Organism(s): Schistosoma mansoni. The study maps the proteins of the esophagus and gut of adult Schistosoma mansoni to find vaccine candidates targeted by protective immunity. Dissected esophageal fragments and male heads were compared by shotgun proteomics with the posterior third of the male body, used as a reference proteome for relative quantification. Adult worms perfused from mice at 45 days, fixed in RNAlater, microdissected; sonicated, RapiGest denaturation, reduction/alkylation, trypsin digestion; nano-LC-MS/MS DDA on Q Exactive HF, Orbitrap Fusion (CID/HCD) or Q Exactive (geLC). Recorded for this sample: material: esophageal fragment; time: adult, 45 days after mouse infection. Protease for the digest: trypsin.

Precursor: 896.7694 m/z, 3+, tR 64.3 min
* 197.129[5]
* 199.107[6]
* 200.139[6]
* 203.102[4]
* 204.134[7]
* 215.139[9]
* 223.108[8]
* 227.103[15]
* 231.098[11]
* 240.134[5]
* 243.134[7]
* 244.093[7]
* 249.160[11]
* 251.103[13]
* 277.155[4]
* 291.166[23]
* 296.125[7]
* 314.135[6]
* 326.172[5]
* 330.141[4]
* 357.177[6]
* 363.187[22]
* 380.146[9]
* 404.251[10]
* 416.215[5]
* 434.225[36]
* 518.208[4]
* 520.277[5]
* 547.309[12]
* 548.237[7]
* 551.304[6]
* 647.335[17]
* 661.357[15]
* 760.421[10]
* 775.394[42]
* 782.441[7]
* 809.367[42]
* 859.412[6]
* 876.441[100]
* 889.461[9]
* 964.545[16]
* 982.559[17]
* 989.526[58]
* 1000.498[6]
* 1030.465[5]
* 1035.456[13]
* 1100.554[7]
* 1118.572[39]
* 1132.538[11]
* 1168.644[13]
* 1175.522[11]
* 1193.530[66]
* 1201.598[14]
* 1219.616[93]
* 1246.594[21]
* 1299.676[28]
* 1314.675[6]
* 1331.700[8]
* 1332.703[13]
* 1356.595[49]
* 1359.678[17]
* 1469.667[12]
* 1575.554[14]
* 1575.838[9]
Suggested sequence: YKIDSSDPESAYITELTNNIASEK (confidence 0.98)
Mods: none | Molecular formula: C116H182N28O45 | Calculated monoisotopic mass: 2687.2814 Da | Precursor error: +1.9 ppm | Share of listed intensity explained: 69% | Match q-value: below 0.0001 | Protein match: Ubiquitin carboxyl-terminal hydrolase (G4V7F4) | Residues: 233-256 | Taxon: Schistosoma mansoni | Precursor neutral mass: 2687.286 Da | Order not fixed by the main ion series: Y1-D4, S5-D7, P8-E9, S10-A11, S22-K24
Fragment ions:
int. IT-18	197.129
int. PE-28	199.107
int. TE-28	203.102
int. IT	215.139
int. PE	227.103
int. TE	231.098
int. YI-28	249.160
int. YI	277.155
int. PES-18	296.125
int. PES	314.135
int. TNN	330.141
y3	363.187
y4-18	416.215
y4	434.225
b4	520.277
y5	547.309
int. PESAY	548.237
y6	661.357
y7	775.394
b7	809.367
y8-17	859.412
y8	876.441
y9	989.526
b9	1035.456
y10-18	1100.554
y10	1118.572
b11-18	1175.522
b11	1193.530
y11-18	1201.598
y11	1219.616
y12	1332.703
b12	1356.595
b13	1469.667
Likely interfering peptide: LEAKPAATLSWYLNDQEINEISGK [z=3] - y2 204.134, b2 243.134, y3 291.166, y4 404.251, y6 647.335, y7 760.421, b8 782.441, y8 889.461, b10 982.559, y11 1246.594, b12 1331.700, y12 1359.678